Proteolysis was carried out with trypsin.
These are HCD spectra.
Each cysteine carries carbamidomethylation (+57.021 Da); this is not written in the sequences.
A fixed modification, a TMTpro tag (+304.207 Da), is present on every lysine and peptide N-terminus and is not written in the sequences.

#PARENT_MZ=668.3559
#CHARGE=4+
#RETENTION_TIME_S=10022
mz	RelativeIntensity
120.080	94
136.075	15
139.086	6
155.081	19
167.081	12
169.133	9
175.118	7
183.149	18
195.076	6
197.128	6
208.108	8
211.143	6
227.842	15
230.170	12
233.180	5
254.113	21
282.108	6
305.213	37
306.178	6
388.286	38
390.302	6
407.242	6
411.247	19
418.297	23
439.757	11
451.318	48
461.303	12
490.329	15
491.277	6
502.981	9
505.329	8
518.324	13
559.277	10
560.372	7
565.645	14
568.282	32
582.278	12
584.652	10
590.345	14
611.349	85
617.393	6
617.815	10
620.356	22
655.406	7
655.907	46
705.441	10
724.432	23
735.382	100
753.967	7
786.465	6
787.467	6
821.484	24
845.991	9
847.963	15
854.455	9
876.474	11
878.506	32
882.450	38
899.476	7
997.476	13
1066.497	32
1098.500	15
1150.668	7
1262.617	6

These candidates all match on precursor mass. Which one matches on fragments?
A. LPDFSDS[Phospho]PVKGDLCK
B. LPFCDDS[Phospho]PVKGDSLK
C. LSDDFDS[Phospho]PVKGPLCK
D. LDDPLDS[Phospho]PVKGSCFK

LSDDFDS[Phospho]PVKGPLCK, choice C. b and y ions matched: 5 for A, 2 for B, 18 for C and 2 for D.

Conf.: confident, 99%
Assigned peaks: 451.318: y1, 611.349: y2, 306.178: y2(2+), 724.432: y3, 821.484: y4, 411.247: y4(2+), 878.506: y5, 439.757: y5(2+), 655.907: y6(2+), 705.441: y7(2+), 753.967: y8(2+), 502.981: y8(3+), 418.297: b1, 505.329: b2, 620.356: b3, 735.382: b4, 882.450: b5, 997.476: b6, 845.991: y10-H3PO4(2+), 1066.497: b7-H3PO4, 1262.617: b9-H3PO4, 847.963: b10-H3PO4(2+), 876.474: b11-H3PO4(2+), 390.302: a1, 854.455: a5, 155.081: internal-GP, 169.133: internal-PV-CO, 183.149: internal-PL-CO, 197.128: internal-PV, 211.143: internal-PL, 490.329: internal-KG, 120.080: F immonium, 305.213: whole tag